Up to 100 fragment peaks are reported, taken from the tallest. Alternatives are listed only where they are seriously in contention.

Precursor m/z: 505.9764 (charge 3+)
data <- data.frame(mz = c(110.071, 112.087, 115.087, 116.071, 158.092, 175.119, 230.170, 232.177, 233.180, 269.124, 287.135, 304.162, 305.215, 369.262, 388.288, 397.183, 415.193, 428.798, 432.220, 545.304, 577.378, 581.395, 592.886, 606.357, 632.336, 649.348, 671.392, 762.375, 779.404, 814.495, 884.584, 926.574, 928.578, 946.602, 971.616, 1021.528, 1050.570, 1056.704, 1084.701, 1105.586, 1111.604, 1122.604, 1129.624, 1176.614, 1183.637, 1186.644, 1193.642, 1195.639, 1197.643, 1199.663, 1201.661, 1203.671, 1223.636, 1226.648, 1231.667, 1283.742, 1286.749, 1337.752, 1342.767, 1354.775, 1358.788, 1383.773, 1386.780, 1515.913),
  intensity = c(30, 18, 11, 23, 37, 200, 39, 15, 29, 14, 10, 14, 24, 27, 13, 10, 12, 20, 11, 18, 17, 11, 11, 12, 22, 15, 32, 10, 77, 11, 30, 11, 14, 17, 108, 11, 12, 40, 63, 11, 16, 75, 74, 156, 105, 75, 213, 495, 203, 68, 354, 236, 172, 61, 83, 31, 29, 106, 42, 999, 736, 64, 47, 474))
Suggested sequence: (tmtpro)-K(tmtpro)FSLQER (90%)
PTMs: a TMTpro tag on the N-terminus and a TMTpro tag on K1 | Explained intensity: 20% | Backbone bonds with an ion: 6 of 6 | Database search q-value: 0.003 | Order taken from the database: none
Ion assignments: Imm-R-NH3 at 112.087; y1-NH3 at 158.092; y1 at 175.119; y2-NH3 at 287.135; y2 at 304.162; whole tag at 305.215; b1^2 at 369.262; y3-NH3 at 415.193; y3 at 432.220; y4 at 545.304; y5 at 632.336; y6-NH3 at 762.375; y6 at 779.404; b2 at 884.584; b3 at 971.616; a4 at 1056.704; b4 at 1084.701; p at 1515.913

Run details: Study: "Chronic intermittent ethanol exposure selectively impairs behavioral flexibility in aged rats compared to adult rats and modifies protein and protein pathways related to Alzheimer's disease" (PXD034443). Sample source (organism): Rattus norvegicus. Conditions of this sample: material: hippocampus; time: aged (70 weeks old at start); tmt mix: ethanol gavage and water gavage rats; fraction: 15. The proteins had been digested by trypsin. Data were collected on Q Exactive HF.